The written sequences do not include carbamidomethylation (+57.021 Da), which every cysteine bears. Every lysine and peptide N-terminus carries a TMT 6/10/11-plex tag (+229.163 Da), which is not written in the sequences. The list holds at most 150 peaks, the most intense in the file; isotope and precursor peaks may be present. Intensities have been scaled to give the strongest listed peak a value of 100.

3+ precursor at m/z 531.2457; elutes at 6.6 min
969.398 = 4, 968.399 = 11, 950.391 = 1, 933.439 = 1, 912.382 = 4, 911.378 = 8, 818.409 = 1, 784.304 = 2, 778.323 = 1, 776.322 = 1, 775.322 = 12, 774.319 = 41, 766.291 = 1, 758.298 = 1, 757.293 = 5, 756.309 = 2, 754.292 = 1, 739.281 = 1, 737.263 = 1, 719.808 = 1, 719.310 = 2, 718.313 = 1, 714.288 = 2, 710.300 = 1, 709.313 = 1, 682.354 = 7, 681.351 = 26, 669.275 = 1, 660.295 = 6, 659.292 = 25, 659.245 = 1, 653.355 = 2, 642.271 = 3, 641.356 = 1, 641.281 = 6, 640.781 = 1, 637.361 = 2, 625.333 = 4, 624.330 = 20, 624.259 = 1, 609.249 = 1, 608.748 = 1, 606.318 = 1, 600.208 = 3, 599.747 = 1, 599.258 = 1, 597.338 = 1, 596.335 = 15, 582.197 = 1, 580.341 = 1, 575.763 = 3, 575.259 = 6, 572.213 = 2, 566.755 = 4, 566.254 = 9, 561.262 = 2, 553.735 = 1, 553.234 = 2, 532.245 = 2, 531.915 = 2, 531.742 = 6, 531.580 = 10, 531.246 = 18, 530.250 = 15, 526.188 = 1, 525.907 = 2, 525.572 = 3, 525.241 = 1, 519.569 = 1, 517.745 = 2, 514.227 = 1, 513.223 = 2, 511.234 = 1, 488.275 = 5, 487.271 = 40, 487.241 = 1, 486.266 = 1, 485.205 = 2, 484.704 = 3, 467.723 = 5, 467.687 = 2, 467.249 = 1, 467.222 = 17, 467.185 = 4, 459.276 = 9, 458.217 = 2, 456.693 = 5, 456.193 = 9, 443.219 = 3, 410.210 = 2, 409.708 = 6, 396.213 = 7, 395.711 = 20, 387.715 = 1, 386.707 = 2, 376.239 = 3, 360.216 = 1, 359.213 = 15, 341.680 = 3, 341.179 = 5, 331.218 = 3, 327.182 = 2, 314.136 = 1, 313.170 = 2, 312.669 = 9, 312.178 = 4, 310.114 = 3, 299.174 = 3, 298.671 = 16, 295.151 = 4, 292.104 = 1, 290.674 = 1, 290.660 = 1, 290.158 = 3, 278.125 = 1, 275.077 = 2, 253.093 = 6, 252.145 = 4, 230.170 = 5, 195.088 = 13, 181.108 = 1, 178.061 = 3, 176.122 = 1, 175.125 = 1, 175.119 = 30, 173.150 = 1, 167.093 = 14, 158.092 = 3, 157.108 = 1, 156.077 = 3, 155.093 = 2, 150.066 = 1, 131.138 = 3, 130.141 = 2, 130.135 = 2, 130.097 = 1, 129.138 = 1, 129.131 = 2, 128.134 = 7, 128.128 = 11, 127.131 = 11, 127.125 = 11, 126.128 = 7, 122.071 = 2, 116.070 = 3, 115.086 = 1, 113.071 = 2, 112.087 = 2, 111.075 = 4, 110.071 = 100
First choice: EQHGHDESMHR
Confidence in the match: confident, 99%
Elemental formula: C61[13C]4H99N22[15N]O22S; Theoretical neutral mass: 1590.7160 Da; Error: -0.5 ppm; Bond coverage: 9 of 10; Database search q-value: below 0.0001; Source protein: Probable D-lactate dehydrogenase, mitochondrial (Ldhd, Q7TNG8); Position in protein: 52-62; Measured neutral mass: 1590.715 Da; Stretches of unproven order: E7-S8
Annotated peaks:
110.071: immonium H
111.075: immonium H isotope
112.087: immonium R-NH3
126.128: reporter
127.125: reporter
127.131: reporter
128.128: reporter
128.134: reporter
129.131: reporter
129.138: reporter
130.135: reporter
130.141: reporter
131.138: reporter
157.108: y1-H2O
158.092: y1-NH3
167.093: int HG-CO
175.119: y1
176.122: y1 isotope
195.088: int HG
230.170: cleaved tag
253.093: int HD
295.151: y2-NH3
310.114: int GHD
312.178: y2
312.669: b3^2+
313.170: b3^2+ isotope
331.218: a1
341.179: b4^2+
341.680: b4^2+ isotope
359.213: b1
360.216: b1 isotope
409.708: b5^2+
410.210: b5^2+ isotope
443.219: y3
456.193: y7^2+
456.693: y7^2+ isotope
458.217: b6-H2O^2+
459.276: a2
467.222: b6^2+
467.723: b6^2+ isotope
484.704: y8^2+
485.205: y8^2+ isotope
487.271: b2
488.275: b2 isotope
513.223: y4-NH3
514.227: y4-NH3 isotope
525.241: parent-H2O^3+
525.572: parent-NH3^3+
525.907: parent-NH3^3+ isotope
531.246: parent^3+
531.580: parent^3+ isotope
531.915: parent^3+ 2nd isotope
532.245: parent^3+ 3rd isotope
553.234: y9^2+
553.735: y9^2+ isotope
566.254: b8-H2O^2+
566.755: b8-H2O^2+ isotope
575.259: b8^2+
575.763: b8^2+ isotope
596.335: a3
597.338: a3 isotope
606.318: b3-H2O
608.748: y10-NH3^2+
609.249: y10-NH3^2+ isotope
624.330: b3
625.333: b3 isotope
640.781: b9^2+
641.281: y5-H2O
642.271: y5-NH3
653.355: a4
659.292: y5
660.295: y5 isotope
681.351: b4
682.354: b4 isotope
709.313: b10^2+
756.309: y6-H2O
757.293: y6-NH3
758.298: y6-NH3 isotope
774.319: y6
775.322: y6 isotope
776.322: y6 2nd isotope
818.409: b5
911.378: y7
912.382: y7 isotope
933.439: b6
950.391: y8-H2O
968.399: y8
969.398: y8 isotope

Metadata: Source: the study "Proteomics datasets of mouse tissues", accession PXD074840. Sample source (organism): Mus musculus. Sample details: strain: C57BL/6N; sex: male and female mixed in TMT set. Cleavage enzyme: trypsin. Fragmentation by HCD; spectra measured on Orbitrap Exploris 240.